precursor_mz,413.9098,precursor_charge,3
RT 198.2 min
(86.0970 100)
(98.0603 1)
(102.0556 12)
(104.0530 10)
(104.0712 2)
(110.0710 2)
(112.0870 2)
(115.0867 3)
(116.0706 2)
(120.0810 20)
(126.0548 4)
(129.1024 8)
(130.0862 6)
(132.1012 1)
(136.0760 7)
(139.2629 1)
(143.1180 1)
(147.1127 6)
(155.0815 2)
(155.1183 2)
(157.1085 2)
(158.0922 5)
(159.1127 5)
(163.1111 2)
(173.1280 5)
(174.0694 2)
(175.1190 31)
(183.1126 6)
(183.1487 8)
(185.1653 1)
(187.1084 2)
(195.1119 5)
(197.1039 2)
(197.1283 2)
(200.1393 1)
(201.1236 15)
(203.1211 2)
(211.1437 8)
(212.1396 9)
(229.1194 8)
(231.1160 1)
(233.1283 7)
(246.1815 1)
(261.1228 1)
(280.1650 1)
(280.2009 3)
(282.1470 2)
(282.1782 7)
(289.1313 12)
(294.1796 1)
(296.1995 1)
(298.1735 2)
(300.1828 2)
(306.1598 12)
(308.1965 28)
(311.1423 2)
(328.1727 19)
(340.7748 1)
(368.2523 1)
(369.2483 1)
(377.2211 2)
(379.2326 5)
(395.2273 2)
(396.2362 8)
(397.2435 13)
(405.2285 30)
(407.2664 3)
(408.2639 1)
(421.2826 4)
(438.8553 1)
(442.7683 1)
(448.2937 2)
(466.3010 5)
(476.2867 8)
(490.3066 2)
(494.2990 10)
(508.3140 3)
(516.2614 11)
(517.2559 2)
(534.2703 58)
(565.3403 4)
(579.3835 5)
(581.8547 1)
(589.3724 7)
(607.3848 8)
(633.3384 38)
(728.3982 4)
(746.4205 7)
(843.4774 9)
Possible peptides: {"LSVPPLVEVMR": 0.99}
Formula: C56H98N14O15S | Share of listed intensity explained: 75% | From protein: Basal cell adhesion molecule (BCAM, P50895) | Protein positions: 35-45 | Protein's organism: Homo sapiens | Measured neutral mass: 1238.708 Da
Assignments: 86.0970 is imm L/I, 102.0556 is imm E, 104.0530 is imm M, 112.0870 is imm R-17, 157.1085 is y1-18, 158.0922 is y1-17, 159.1127 is internal-SV-28, 173.1280 is a2, 175.1190 is y1, 183.1126 is b2-18, 183.1487 is internal-PL-28, 187.1084 is internal-SV, 195.1119 is internal-PP, 197.1283 is internal-VP, 201.1236 is b2, 203.1211 is y3^2+, 211.1437 is internal-PL, 229.1194 is internal-VE, 231.1160 is internal-VM, 282.1782 is b3-18, 289.1313 is y2-17, 294.1796 is internal-VPP, 306.1598 is y2, 308.1965 is internal-PPL, 369.2483 is a4, 379.2326 is b4-18, 397.2435 is b4, 405.2285 is y3, 407.2664 is internal-VPPL, 466.3010 is a5, 476.2867 is b5-18, 494.2990 is b5, 516.2614 is y4-18, 534.2703 is y4, 579.3835 is a6, 589.3724 is b6-18, 607.3848 is b6, 633.3384 is y5, 746.4205 is y6, 843.4774 is y7

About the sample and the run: The biological source of the sample is Homo sapiens. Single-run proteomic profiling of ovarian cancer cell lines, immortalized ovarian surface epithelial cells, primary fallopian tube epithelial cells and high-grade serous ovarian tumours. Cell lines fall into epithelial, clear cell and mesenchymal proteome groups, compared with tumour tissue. Recorded for this sample: material: cell line; strain: OVKATE. Enzyme: trypsin. Acquired with HCD fragmentation.